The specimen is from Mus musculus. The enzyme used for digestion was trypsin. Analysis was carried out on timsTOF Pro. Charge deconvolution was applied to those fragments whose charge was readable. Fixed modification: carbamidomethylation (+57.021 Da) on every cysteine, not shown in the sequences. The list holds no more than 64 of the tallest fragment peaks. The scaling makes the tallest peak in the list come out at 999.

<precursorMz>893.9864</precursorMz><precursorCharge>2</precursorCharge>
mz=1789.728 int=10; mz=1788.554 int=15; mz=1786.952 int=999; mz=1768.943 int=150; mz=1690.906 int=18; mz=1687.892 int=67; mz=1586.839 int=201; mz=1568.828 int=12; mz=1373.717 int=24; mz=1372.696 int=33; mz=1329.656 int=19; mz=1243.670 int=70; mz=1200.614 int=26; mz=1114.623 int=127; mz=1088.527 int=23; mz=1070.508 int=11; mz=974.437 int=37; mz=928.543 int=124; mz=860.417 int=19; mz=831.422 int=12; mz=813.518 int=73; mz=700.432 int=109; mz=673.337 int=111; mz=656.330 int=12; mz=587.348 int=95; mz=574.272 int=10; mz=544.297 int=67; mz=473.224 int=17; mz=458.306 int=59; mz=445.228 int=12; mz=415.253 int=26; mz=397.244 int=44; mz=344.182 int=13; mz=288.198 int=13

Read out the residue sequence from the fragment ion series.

The precursor at m/z 893.9864, charge 2+, has a neutral mass of 1785.958 Da.

y ladder, starting at 19.018 for water plus a proton, read from the C-terminus:
y2 288.198: +269.180 = a gap that fits L/I + R (order open)
y4 458.306: +170.108 = a gap that fits A + V, or G + L/I (order open)
y5 587.348: +129.042 = E
y6 700.432: +113.084 = L/I
y7 813.518: +113.086 = L/I
y8 928.543: +115.025 = D
y9 1114.623: +186.080 = W
y10 1243.670: +129.047 = E
y11 1372.696: +129.026 = E
y? 1586.839: +214.143 = a gap that fits L/I + T (order open)
y? 1687.892: +101.053 = T
Beyond the last y ion, up to the whole peptide (MH+): 99.07 = V

Reading from the N-terminal end, the b series starts at a proton (1.007):
b? 415.253: +414.246 = a stretch that the mass alone does not identify
b? 544.297: +129.044 = E
b? 673.337: +129.040 = E
b? 974.437: +301.100 = a gap that fits D + W (order open)
b? 1200.614: +226.177 = a gap consistent with L/I + L/I
b? 1329.656: +129.042 = E

So far the sequence reads VT[214.143 Da]EEWDLLE[170.108 Da][269.180 Da], with masses in place of the unread parts. Mass does not tell L from I, so L stands for either.

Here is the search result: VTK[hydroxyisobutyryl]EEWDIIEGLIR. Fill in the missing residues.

214.143 Da is K[hydroxyisobutyryl], whose residues add up to 214.132.
170.108 Da is GL, whose residues add up to 170.106.
269.180 Da is IR, whose residues add up to 269.185.
Whole peptide: calculated 1785.951 Da, measured 1785.958.

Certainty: 90%
Assignments: precursor 1786.952 | y12 1586.839 | y9 1114.623 | y8 928.543 | b5 673.337 | y6 700.432 | y5 587.348 | y7 813.518 | y10 1243.670 | y13 1687.892 | b4 544.297 | y4 458.306 | b3-H2O 397.244 | b7 974.437 | y11 1372.696 | b3 415.253 | b9 1200.614 | b10 1329.656 | int(K[hydroxyisobutyryl]EE) 473.224 | int(K[hydroxyisobutyryl]E) 344.182 | y2 288.198 | int(TK[hydroxyisobutyryl]E) 445.228 | y12-H2O 1568.828 | b10-H2O++ 656.330 | b8-NH3 1070.508 | int(TK[hydroxyisobutyryl]EE) 574.272